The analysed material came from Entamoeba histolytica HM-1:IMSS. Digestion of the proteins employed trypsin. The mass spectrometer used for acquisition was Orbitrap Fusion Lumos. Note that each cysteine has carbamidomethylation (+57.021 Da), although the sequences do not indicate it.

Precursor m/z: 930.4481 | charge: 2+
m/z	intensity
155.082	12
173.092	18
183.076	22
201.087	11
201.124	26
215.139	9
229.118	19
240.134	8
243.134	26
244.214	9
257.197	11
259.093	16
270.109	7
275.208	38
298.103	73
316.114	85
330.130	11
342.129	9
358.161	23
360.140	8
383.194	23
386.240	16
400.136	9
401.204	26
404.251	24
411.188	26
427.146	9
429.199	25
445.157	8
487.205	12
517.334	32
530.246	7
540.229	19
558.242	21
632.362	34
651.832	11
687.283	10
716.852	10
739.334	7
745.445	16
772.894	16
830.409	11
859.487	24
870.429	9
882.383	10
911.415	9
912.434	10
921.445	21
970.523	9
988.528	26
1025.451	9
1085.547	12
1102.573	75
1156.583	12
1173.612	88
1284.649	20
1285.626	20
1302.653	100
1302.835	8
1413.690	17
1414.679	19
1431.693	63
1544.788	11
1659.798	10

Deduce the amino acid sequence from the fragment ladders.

The precursor's neutral mass is 1858.882 Da, given m/z 930.4481 and charge 2+.

Take water plus a proton (19.018) as the start and read the y series from the C-terminus:
y2 275.208: +256.190 = perhaps K + K
y3 404.251: +129.043 = E
y4 517.334: +113.083 = L/I
y5 632.362: +115.028 = D
y6 745.445: +113.083 = L/I
y7 859.487: +114.042 = N
y8 988.528: +129.041 = E
y9 1102.573: +114.045 = N
y10 1173.612: +71.039 = A
y11 1302.653: +129.041 = E
y12 1431.693: +129.040 = E
y13 1544.788: +113.095 = L/I
y14 1659.798: +115.010 = D
Step from the final y ion to the whole peptide (MH+): 200.09 = a gap (could be A + E, in either order)

Starting from a proton (1.007), the b series reads from the N-terminus:
b2 201.087: +200.080 = a gap (could be A + E, in either order)
b3 316.114: +115.027 = D
b4 429.199: +113.085 = L/I
b5 558.242: +129.043 = E
b6 687.283: +129.041 = E

So far the sequence reads {200.080}DLEEANENLDLE{256.190}, with masses in place of the unread parts. L = Leu or Ile.

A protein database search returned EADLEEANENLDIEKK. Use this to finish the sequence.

200.080: EA, 200.080 by calculation
256.190: KK, 256.190 by calculation
Total: 1858.880 Da calculated, 1858.882 Da from the precursor.

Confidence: very high, 99%
Assignments:
- 173.092: a2
- 183.076: b2-H2O
- 201.087: b2
- 201.124: internal DL-CO
- 215.139: internal LE-CO
- 229.118: internal DL
- 243.134: internal LE
- 257.197: y2-H2O
- 259.093: internal EE
- 275.208: y2
- 298.103: b3-H2O
- 316.114: b3
- 330.130: internal EEA
- 358.161: internal DLE
- 386.240: y3-H2O
- 401.204: a4
- 404.251: y3
- 411.188: b4-H2O
- 429.199: b4
- 487.205: internal DLEE
- 517.334: y4
- 530.246: a5
- 540.229: b5-H2O
- 558.242: b5
- 632.362: y5
- 651.832: y11^2
- 687.283: b6
- 745.445: y6
- 772.894: y13^2
- 830.409: y14^2
- 859.487: y7
- 921.445: p-H2O^2
- 970.523: y8-H2O
- 988.528: y8
- 1085.547: y9-NH3
- 1102.573: y9
- 1156.583: y10-NH3
- 1173.612: y10
- 1284.649: y11-H2O
- 1285.626: y11-NH3
- 1302.653: y11
- 1413.690: y12-H2O
- 1414.679: y12-NH3
- 1431.693: y12
- 1544.788: y13
- 1659.798: y14